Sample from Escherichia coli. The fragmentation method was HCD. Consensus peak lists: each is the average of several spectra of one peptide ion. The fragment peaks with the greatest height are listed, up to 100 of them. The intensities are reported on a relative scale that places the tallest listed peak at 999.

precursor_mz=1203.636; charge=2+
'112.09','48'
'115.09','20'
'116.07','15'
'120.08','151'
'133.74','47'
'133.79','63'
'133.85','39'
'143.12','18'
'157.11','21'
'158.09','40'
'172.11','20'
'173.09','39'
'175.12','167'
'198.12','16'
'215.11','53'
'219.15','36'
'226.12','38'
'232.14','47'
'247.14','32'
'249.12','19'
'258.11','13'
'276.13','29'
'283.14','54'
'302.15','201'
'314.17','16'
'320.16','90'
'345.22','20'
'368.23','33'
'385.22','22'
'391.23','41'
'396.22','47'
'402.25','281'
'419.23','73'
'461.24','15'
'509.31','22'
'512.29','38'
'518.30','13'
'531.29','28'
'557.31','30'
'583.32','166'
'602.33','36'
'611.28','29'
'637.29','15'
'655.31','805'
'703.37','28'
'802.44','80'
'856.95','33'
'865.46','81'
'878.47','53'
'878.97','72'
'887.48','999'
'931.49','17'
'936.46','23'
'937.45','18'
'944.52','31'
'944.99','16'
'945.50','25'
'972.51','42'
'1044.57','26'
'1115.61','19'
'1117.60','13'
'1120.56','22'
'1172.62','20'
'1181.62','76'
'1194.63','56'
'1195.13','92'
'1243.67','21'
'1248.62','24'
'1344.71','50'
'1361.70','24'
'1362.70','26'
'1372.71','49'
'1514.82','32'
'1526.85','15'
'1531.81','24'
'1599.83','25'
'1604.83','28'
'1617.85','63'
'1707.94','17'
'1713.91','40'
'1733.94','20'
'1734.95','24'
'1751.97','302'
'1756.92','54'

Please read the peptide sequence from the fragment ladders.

The precursor at m/z 1203.636, charge 2+, has a neutral mass of 2405.257 Da.

y series, read from the C-terminus, beginning at water plus a proton (19.018):
y1 175.12: +156.10 = R
y2 232.14: +57.02 = G
y3 345.22: +113.08 = L/I
y4 402.25: +57.03 = G
y5 531.29: +129.04 = E
y6 602.33: +71.04 = A
y7 703.37: +101.04 = T
y8 802.44: +99.07 = V
y9 931.49: +129.05 = E
y10 1044.57: +113.08 = L/I
y11 1115.61: +71.04 = A
y12 1243.67: +128.06 = Q
y? 1526.85: +283.18 = a gap, left open
y? 1751.97: +225.12 = possibly P + Q
The gap from the last y ion to the whole peptide (MH+) is 654.29, which corresponds to a gap, left open

b ions read from the N-terminal end; the starting point is a proton (1.007):
b2 173.09: +172.08 = possibly A + T
b3 320.16: +147.07 = F
b4 419.23: +99.07 = V
b5 518.30: +99.07 = V
b6 655.31: +137.01 = D(+21.98)
b? 937.45: +282.14 = a gap, left open
b? 1362.70: +425.25 = a gap, left open
b? 1604.83: +242.13 = possibly E + L/I, or K + N

Across the two ladders, b 937.45 to the complement of y 1526.85: 57.03 = G
Across the two ladders, b 937.45 to the complement of y 1243.67: 226.15 = possibly L/I + L/I

Combined: [172.08 Da]FVVD[+21.9819][225.12 Da]G[226.15 Da]QALEVTAEGLGR. These steps give only the mass of each gap. I and L are not distinguished.

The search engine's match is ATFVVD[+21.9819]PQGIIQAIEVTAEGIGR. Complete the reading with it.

172.08: AT, 172.085 by calculation
225.12: PQ, 225.111 by calculation
226.15: II, 226.168 by calculation
Calculated mass 2405.257 Da; observed 2405.257 Da.

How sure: 0.99
Peak annotations: 112.09 Imm-R-NH3, 120.08 Imm-F, 157.11 y1-H2O, 158.09 y1-NH3, 173.09 b2, 175.12 y1, 198.12 int PQ-CO, 215.11 y2-NH3, 219.15 int FV-CO, 226.12 int PQ, 232.14 y2, 247.14 int FV, 249.12 int TF, 258.11 int AEG, 283.14 int PQG, 302.15 b3-H2O, 314.17 int AIE, 320.16 b3, 345.22 y3, 385.22 y4-NH3, 391.23 a4, 396.22 int PQGI, 402.25 y4, 419.23 b4, 509.31 int PQGII, 518.30 b5, 531.29 y5, 602.33 y6, 637.29 b6-H2O, 655.31 b6, 703.37 y7, 802.44 y8, 931.49 y9, 937.45 b9, 944.99 y18 2+, 945.50 y18 2+ 13C, 1044.57 y10, 1115.61 y11, 1117.60 y21 2+, 1194.63 parent-H2O 2+, 1195.13 parent-NH3 2+, 1243.67 y12, 1362.70 b13, 1526.85 y15, 1604.83 b15, 1734.95 y17-NH3, 1751.97 y17